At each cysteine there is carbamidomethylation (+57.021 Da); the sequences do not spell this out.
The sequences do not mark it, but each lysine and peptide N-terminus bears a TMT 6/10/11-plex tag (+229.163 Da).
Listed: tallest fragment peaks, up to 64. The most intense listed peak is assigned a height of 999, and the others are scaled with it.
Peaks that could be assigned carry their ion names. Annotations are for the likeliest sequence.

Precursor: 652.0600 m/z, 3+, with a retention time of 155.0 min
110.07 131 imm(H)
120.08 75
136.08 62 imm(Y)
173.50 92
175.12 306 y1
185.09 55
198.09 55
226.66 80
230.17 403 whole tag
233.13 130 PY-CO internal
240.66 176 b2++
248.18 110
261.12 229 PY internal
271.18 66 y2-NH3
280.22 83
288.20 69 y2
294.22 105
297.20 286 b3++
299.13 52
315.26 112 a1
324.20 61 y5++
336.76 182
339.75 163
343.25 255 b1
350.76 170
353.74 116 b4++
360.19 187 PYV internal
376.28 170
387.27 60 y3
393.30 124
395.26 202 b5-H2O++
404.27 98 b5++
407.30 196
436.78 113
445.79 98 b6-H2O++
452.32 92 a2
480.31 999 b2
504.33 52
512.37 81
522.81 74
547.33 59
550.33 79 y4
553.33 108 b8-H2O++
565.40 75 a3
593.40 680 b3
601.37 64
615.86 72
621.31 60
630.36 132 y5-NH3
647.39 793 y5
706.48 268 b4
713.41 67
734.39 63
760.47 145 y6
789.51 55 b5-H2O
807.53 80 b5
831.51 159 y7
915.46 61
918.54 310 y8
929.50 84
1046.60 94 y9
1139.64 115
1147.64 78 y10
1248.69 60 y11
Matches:
#1 IHLITTQSAIPYVLR	0.99
Modified residues: only the fixed ones; Chemical formula: C88[13C]4H153N22[15N]O23; Theoretical neutral mass: 1953.1614 Da; Matched intensity: 73%; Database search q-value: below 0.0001; Neutral mass: 1953.158 Da; Order not shown by the fragments: none

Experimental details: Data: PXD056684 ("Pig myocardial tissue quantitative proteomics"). The material is from Sus scrofa domesticus. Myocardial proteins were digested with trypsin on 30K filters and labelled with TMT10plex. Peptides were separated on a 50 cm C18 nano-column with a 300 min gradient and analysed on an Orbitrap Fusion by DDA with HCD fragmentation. Sample details: strain: Large White; material: myocardial tissue. Protease for the digest: trypsin. The fragmentation method was HCD, and the measurements were made on Orbitrap Fusion.